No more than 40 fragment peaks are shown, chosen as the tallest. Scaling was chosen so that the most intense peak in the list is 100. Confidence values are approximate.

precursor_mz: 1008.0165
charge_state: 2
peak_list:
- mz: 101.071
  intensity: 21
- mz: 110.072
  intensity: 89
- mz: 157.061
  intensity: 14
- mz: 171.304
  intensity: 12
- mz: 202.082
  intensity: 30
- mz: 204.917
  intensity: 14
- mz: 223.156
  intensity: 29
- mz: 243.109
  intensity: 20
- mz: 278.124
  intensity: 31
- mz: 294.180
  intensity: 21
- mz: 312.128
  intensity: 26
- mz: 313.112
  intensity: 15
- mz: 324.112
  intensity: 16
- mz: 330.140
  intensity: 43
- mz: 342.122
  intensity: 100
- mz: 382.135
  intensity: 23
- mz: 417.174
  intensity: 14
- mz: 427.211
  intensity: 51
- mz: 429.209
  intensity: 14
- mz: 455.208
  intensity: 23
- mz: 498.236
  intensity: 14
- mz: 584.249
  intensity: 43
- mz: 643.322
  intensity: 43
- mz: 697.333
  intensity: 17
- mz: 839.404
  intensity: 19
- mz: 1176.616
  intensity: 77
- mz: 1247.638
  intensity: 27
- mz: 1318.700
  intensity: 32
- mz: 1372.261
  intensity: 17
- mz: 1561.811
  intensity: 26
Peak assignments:
110.072: imm. H
278.124: b(3)-CH4SO
294.180: y(2)
324.112: b(3)-H2O
342.122: b(3)
427.211: a(4)
455.208: b(4)
584.249: b(5)
643.322: y(4)
697.333: b(6)
839.404: b(8)
1176.616: y(9)
1318.700: y(11)
Putative peptide: M[+15.9949]GHIELAAPVSHIWYFK
Estimated confidence: 0.99
Other candidates: -
Mods: oxidation on M1
Elemental formula: C96H139N23O23S
Precursor error: +2.5 ppm
Matched intensity: 61%
Bond coverage: 7 of 16
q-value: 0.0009
Taxon: Bacillus subtilis
Order not shown by the fragments: M1-H3, P9-I13, W14-Y15, F16-K17

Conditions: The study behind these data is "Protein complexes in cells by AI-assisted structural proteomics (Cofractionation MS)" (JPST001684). The sample was prepared from Bacillus subtilis subsp. subtilis str. 168. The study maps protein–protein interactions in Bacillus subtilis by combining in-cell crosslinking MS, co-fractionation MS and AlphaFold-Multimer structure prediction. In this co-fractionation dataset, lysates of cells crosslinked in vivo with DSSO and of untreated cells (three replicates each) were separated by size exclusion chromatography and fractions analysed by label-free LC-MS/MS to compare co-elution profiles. Experimental condition: strain: 168. The enzyme used for digestion was trypsin. Tandem mass spectra were obtained on Q Exactive.